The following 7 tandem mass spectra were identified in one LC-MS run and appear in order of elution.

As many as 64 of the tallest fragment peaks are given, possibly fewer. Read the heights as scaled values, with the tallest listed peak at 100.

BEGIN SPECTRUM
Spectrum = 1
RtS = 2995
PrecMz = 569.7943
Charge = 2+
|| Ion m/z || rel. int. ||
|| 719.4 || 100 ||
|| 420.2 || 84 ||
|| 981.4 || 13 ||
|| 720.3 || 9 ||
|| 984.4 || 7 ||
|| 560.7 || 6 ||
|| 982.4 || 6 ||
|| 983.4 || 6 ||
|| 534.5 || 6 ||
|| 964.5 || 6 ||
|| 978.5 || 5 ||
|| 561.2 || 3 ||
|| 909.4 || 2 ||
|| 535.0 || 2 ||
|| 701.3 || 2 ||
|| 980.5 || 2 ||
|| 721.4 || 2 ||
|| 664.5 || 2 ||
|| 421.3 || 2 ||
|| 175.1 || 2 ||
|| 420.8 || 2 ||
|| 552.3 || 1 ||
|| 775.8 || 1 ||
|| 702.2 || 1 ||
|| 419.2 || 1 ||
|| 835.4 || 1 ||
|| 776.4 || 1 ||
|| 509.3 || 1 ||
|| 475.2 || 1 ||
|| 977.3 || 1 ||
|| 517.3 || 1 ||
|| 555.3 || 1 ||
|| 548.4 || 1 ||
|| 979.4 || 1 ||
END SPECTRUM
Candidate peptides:
  [TMTpro]-DPFGNER 0.99
Calculated mass: 1137.5739 Da; Order taken from the database: P2-N5
Annotated peaks: 719.4 is y6, 420.2 is b1, 720.3 is y6 isotope, 560.7 is p-H2O++, 964.5 is b6, 175.1 is y1, 835.4 is b5

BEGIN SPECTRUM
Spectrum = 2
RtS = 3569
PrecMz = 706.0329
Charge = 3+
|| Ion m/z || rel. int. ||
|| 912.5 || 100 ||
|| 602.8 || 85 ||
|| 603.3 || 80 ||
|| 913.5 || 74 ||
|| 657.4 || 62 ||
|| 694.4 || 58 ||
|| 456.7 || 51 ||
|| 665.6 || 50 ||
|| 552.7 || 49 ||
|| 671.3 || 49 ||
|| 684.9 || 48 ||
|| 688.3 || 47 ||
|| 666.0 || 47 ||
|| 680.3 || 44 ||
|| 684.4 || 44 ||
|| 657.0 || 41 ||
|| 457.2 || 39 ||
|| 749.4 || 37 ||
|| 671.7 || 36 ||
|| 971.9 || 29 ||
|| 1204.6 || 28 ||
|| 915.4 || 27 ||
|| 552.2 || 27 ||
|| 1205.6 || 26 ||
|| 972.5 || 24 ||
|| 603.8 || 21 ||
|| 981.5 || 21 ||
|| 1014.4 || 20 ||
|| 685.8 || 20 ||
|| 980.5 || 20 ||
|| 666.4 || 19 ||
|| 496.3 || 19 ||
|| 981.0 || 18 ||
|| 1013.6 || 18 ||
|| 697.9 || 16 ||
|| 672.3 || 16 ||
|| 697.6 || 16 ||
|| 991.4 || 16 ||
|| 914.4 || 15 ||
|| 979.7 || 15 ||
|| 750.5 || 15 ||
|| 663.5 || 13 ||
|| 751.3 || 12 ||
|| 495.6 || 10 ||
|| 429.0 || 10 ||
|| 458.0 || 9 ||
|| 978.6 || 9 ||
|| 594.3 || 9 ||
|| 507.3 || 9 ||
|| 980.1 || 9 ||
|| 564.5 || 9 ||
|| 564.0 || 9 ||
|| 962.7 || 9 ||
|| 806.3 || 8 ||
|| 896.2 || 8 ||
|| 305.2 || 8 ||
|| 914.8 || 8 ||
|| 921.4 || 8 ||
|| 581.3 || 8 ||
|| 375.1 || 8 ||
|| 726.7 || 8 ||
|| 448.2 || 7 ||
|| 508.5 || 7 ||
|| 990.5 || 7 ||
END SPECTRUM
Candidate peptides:
  [TMTpro]-APEDGTDLTPQAEQALR 0.90
Calculated mass: 2115.0769 Da; Order taken from the database: A1-G5, T6-D7, P10-A15
Annotated peaks: 912.5 is y8, 602.8 is b9++, 913.5 is y8 isotope, 456.7 is y8++, 552.7 is b8++, 671.7 is y12++, 971.9 is b16++, 1204.6 is b9, 915.4 is b15++, 1205.6 is b9 isotope, 972.5 is b7-H2O, 1013.6 is y9, 507.3 is y9++, 564.0 is y10++, 962.7 is b16-H2O++, 990.5 is b7

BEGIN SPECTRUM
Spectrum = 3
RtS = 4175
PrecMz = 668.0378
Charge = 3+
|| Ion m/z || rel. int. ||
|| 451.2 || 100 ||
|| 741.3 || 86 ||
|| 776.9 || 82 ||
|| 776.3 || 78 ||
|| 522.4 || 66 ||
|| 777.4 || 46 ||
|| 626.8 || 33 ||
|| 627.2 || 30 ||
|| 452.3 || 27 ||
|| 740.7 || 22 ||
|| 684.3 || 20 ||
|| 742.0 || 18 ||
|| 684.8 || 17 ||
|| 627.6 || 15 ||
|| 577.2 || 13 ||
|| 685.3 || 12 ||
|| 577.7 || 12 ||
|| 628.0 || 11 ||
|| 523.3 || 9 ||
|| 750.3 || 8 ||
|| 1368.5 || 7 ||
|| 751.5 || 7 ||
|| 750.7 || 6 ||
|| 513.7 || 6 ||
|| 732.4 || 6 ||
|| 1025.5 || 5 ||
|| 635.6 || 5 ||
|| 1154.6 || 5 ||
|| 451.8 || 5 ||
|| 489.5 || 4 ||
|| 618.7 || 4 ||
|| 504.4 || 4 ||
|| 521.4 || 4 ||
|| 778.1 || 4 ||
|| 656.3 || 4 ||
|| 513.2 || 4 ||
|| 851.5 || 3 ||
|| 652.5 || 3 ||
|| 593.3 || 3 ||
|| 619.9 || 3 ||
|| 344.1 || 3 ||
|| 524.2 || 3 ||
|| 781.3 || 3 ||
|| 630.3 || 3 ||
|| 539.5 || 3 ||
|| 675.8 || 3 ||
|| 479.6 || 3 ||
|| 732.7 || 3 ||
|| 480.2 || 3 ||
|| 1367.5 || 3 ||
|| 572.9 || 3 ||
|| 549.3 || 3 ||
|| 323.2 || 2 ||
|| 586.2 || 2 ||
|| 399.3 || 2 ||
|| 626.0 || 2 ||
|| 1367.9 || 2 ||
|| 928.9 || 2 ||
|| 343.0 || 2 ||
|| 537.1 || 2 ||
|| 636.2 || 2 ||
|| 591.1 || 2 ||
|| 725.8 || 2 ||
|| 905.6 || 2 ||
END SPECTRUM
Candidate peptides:
  [TMTpro]-ALYEDEQVDLAK[TMTpro] 0.99
Calculated mass: 2001.0916 Da; Order taken from the database: A1-Y3, D5-E6
Annotated peaks: 451.2 is y1, 741.3 is b10++, 776.9 is b11++, 522.4 is y2, 626.8 is b8++, 684.3 is b9++, 577.2 is b7++, 523.3 is y2 isotope, 750.3 is y4, 1025.5 is b6, 513.2 is b6++, 652.5 is b3, 781.3 is b4, 1367.5 is b9

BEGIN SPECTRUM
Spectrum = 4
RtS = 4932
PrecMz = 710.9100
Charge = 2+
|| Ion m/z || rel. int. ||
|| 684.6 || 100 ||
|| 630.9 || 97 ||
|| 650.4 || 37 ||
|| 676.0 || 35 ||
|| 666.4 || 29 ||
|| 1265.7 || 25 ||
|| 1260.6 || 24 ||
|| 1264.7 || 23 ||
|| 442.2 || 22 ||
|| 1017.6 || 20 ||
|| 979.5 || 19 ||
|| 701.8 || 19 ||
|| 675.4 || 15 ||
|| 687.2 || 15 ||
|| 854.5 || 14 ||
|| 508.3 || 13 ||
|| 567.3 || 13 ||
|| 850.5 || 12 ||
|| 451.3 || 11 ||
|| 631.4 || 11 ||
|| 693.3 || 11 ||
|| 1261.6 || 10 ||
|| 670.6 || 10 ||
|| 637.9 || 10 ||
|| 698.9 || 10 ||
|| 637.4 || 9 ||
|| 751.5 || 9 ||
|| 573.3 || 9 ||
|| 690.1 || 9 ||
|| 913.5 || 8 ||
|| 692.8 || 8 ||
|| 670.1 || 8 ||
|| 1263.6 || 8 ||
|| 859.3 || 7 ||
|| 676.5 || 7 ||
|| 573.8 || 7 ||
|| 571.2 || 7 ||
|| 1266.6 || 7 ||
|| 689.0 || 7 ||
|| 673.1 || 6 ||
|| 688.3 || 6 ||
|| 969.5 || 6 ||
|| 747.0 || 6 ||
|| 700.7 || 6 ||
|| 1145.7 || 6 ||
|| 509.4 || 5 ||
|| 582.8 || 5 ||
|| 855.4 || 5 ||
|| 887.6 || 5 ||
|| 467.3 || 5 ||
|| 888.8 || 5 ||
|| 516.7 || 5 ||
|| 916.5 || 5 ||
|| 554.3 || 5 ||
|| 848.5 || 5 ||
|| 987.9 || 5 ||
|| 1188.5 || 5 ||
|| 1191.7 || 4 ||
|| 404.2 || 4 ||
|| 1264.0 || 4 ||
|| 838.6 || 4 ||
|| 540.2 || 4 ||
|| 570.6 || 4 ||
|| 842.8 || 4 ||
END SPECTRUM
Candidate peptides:
  [TMTpro]-FDLAVEGPLR 0.90
Calculated mass: 1419.8047 Da; Order taken from the database: L3-A4, G7-R10
Annotated peaks: 442.2 is y4, 979.5 is b6, 701.8 is p-H2O++, 854.5 is y8, 567.3 is b2, 850.5 is b5, 751.5 is b4, 571.2 is y5, 969.5 is y9, 855.4 is y8 isotope, 554.3 is y5-NH3

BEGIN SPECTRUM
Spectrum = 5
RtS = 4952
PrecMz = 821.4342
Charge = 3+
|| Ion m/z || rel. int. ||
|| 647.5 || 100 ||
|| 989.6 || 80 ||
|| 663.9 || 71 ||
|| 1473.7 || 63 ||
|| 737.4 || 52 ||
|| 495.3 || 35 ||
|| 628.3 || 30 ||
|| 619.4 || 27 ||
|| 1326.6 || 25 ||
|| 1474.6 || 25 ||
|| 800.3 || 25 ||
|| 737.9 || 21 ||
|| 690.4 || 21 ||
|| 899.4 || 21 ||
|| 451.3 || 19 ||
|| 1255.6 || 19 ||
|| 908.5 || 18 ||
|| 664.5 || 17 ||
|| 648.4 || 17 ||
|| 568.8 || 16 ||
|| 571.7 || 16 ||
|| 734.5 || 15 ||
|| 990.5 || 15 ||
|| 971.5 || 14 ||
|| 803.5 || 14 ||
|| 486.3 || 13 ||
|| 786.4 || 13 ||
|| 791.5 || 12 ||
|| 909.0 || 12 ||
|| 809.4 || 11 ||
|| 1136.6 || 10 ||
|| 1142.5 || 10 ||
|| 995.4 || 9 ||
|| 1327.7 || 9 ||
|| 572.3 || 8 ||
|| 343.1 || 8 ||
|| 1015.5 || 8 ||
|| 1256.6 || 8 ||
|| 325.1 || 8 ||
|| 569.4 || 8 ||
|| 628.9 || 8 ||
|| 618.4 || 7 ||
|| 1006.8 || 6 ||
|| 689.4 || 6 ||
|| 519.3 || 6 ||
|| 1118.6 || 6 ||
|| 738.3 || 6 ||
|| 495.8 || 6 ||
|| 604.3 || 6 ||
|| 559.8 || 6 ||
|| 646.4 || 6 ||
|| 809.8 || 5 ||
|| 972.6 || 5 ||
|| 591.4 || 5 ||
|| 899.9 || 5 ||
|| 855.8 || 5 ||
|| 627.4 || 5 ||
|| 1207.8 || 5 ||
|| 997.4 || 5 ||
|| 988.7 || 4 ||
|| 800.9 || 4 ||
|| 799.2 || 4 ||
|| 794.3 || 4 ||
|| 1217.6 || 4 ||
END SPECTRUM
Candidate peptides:
  [TMTpro]-NGDFEQFLAM[Oxidation]PTGSPVK[TMTpro] 0.99
Calculated mass: 2461.2808 Da; Order taken from the database: N1-D3, F4-Q6, P11-T12, P15-V16
Annotated peaks: 647.5 is y3, 989.6 is y7, 663.9 is b9++, 1473.7 is b10, 737.4 is b10++, 495.3 is y7++, 628.3 is b8++, 619.4 is b8-H2O++, 1326.6 is b9, 1474.6 is b10 isotope, 899.4 is b14-H2O++, 451.3 is y1, 1255.6 is b8, 908.5 is b14++, 648.4 is y3 isotope, 568.8 is y8++, 734.5 is y4, 990.5 is y7 isotope, 971.5 is y7-H2O, 791.5 is y5, 1136.6 is y8, 1142.5 is b7, 995.4 is b6, 1327.7 is b9 isotope, 1256.6 is b8 isotope, 1118.6 is y8-H2O, 604.3 is y9++, 559.8 is y8-H2O++, 591.4 is b3, 855.8 is b13-H2O++, 1207.8 is y9, 997.4 is b16-H2O++

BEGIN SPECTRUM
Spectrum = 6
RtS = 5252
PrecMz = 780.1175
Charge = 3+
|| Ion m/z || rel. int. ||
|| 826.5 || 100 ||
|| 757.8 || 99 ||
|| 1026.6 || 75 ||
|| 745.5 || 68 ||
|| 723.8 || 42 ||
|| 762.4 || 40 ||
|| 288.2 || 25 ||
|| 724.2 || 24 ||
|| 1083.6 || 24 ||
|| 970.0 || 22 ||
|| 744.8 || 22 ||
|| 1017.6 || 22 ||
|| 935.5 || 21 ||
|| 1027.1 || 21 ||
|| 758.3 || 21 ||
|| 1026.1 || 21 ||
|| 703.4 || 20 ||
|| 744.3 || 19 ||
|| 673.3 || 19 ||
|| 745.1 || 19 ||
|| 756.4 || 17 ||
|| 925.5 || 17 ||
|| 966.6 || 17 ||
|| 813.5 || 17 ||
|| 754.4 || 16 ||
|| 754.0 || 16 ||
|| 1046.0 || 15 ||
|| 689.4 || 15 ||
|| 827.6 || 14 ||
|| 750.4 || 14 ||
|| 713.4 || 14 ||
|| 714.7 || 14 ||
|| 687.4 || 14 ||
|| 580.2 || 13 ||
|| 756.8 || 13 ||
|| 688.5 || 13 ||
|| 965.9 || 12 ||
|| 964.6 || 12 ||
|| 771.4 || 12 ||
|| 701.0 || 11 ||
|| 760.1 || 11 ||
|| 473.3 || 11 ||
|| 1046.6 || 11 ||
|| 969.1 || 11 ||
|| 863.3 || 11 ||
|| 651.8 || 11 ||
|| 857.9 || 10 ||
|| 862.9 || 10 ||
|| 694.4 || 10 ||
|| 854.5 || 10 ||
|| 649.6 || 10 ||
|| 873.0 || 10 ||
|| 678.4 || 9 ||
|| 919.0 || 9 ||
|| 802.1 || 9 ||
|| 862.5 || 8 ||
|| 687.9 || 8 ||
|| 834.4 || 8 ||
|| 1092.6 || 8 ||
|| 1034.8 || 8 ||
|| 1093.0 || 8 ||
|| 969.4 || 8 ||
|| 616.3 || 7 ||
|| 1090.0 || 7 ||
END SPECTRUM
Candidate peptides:
  [TMTpro]-AVGVGVASGGTDVHLVLVDLR 0.90
Calculated mass: 2337.3341 Da; Order taken from the database: A1-V4, G5-V13, L15-V16, V18-D19, L20-R21
Annotated peaks: 288.2 is y2, 1026.1 is b19++, 756.4 is b14++, 964.6 is y8, 1046.6 is y9-NH3, 854.5 is y17++, 919.0 is b17++, 862.5 is b16++, 687.9 is b13++

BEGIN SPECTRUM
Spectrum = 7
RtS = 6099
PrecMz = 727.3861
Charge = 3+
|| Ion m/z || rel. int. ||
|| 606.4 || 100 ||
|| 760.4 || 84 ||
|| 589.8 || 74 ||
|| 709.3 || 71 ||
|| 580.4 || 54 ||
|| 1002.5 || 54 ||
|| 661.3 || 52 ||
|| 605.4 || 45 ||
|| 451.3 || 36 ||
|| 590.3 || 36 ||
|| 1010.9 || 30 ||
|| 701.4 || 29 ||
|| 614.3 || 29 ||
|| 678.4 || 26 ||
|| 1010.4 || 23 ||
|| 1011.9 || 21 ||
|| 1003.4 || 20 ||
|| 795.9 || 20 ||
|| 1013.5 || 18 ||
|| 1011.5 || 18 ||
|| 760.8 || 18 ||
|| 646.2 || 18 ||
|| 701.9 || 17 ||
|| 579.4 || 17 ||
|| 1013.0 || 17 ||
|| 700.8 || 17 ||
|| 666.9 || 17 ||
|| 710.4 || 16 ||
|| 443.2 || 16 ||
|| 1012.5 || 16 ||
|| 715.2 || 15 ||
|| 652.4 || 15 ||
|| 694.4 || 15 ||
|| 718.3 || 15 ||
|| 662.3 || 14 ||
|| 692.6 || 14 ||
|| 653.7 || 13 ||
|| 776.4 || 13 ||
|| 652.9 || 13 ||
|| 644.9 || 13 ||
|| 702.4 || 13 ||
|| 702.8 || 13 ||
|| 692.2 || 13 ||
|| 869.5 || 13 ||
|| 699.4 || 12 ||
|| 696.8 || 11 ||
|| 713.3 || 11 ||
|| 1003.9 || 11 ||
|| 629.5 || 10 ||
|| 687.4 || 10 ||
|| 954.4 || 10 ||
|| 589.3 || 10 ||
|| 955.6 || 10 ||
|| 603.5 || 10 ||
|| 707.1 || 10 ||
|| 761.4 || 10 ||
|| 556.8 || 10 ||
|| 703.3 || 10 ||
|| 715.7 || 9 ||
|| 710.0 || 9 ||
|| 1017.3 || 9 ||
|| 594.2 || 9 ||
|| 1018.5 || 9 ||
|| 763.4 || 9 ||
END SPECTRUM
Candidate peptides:
  [TMTpro]-TRDWLSDLIDAFPGNR 0.90
Calculated mass: 2179.1347 Da; Order taken from the database: T1-D7, P13-R16
Annotated peaks: 760.4 is b10++, 589.8 is b7++, 1002.5 is y9, 661.3 is y6, 590.3 is y5, 1003.4 is y9 isotope, 795.9 is b11++, 443.2 is y4, 662.3 is y6 isotope, 776.4 is y7, 869.5 is b12++

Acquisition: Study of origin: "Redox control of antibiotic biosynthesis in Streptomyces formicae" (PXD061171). Biological source: Streptomyces formicae. Sample conditions: material: whole-cell biomass; medium: SFM agar; time: 5 days growth. Digestion of the proteins employed trypsin. The instrument in this experiment was Orbitrap Eclipse; ions were fragmented by CID. The fragment scans are low resolution (about ±0.5 m/z).